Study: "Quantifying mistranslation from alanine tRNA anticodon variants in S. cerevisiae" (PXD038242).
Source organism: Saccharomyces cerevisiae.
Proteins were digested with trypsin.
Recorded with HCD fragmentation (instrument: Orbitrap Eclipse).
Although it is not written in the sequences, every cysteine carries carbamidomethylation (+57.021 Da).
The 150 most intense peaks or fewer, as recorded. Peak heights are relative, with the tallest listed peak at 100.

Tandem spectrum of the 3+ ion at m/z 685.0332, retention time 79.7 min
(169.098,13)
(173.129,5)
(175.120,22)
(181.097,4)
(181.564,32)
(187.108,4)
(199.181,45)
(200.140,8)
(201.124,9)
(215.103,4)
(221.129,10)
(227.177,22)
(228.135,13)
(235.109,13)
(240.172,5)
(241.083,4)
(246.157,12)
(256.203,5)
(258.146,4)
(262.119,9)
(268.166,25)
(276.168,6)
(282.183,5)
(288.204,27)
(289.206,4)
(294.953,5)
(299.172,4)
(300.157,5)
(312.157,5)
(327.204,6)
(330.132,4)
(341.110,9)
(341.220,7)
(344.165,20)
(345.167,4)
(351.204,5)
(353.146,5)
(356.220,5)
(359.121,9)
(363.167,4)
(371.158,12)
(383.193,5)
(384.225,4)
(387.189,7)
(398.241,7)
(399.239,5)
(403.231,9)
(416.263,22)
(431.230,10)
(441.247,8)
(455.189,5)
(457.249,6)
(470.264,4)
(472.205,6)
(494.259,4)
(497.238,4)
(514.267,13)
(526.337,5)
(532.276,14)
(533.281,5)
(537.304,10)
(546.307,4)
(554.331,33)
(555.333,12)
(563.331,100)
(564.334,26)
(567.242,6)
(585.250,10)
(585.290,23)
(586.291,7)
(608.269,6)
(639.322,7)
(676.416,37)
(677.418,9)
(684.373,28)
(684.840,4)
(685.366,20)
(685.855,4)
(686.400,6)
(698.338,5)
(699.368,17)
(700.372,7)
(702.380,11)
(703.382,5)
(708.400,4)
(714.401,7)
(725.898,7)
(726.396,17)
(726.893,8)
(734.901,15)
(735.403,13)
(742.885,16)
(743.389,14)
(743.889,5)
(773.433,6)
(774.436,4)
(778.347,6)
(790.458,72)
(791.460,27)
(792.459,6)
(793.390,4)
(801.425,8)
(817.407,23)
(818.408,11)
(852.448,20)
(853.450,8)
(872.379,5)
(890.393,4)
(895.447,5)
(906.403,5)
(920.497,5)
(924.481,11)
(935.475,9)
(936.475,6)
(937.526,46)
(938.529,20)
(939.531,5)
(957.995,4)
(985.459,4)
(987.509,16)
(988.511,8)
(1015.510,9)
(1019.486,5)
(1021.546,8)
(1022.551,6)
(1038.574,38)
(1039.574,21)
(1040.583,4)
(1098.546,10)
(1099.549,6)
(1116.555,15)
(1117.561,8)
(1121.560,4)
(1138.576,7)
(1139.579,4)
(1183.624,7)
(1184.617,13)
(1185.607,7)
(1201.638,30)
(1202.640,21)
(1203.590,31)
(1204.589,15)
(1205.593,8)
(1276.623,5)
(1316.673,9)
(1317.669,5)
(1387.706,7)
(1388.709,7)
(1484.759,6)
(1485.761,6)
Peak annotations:
175.12	y1
246.16	y2
416.26	y3
563.33	y4
676.42	y5
790.46	y6
937.53	y7
1038.57	y8
1201.64	y9
734.90	y11^2+
227.18	b2
356.22	b3
470.26	b4
585.29	b5
852.45	b7
1015.51	b8
1116.56	b9
546.31	y4-17
773.43	y6-17
920.50	y7-17
1021.55	y8-17
1183.62	y9-18
1184.62	y9-17
725.90	y11-18^2+
726.40	y11-17^2+
1098.55	b9-18
199.18	a2
200.14	int NI-28
228.14	int NI
240.17	int PK(ac)-28
262.12	int FN
268.17	int PK(ac)
341.11	int END-18
359.12	int END
363.17	int TFN
383.19	int DPK(ac)
431.23	int PK(ac)Y
472.21	int IEND
497.24	int NDPK(ac)
532.28	int PK(ac)YT
793.39	int PK(ac)YTFN
533.28	int PK(ac)YT isotope
564.33	y4 isotope
586.29	b5 isotope
677.42	y5 isotope
726.89	y11-17^2+ isotope
735.40	y11^2+ isotope
774.44	y6-17 isotope
791.46	y6 isotope
792.46	y6 2nd isotope
853.45	b7 isotope
938.53	y7 isotope
939.53	y7 2nd isotope
1022.55	y8-17 isotope
1039.57	y8 isotope
1040.58	y8 2nd isotope
1099.55	b9-18 isotope
1117.56	b9 isotope
1202.64	y9 isotope
ID: IIENDPK(ac)YTFNIFK(ac)AR (90%)
Molecular formula: C96H145N23O27
Mass error: +4.7 ppm
Share of listed intensity explained: 54%
Protein match: Quinidine resistance protein 2 (QDR2, P40474)
Position in protein: 395-410
Precursor neutral mass: 2052.078 Da